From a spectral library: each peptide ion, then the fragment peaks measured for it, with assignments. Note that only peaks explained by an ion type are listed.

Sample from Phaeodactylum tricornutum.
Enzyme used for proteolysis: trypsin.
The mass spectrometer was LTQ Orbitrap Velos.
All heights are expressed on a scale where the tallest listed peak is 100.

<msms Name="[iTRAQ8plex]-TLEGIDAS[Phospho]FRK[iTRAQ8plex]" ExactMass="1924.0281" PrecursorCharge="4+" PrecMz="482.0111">
<msms>
  <ion mass="102.054" abundance="20" label="imm. E"/>
  <ion mass="215.138" abundance="5" label="internal-LE-CO"/>
  <ion mass="243.131" abundance="7" label="internal-LE"/>
  <ion mass="377.743" abundance="15" label="y3++"/>
  <ion mass="406.255" abundance="48" label="b1"/>
  <ion mass="412.257" abundance="4" label="y4-H3PO4++"/>
  <ion mass="447.773" abundance="49" label="y5-H3PO4++"/>
  <ion mass="451.312" abundance="5" label="y1"/>
  <ion mass="461.241" abundance="3" label="y4++"/>
  <ion mass="491.340" abundance="5" label="a2"/>
  <ion mass="501.325" abundance="10" label="b2-H2O"/>
  <ion mass="505.287" abundance="100" label="y6-H3PO4++"/>
  <ion mass="519.338" abundance="38" label="b2"/>
  <ion mass="554.275" abundance="21" label="y6++"/>
  <ion mass="561.826" abundance="13" label="y7-H3PO4++"/>
  <ion mass="590.339" abundance="90" label="y8-H3PO4++"/>
  <ion mass="639.325" abundance="24" label="y8++"/>
  <ion mass="648.381" abundance="8" label="b3"/>
  <ion mass="654.861" abundance="39" label="y9-H3PO4++"/>
  <ion mass="694.837" abundance="9" label="y9-H2O++"/>
  <ion mass="703.849" abundance="6" label="y9++"/>
  <ion mass="705.402" abundance="22" label="b4"/>
</msms>
</msms>
Probability: 0.99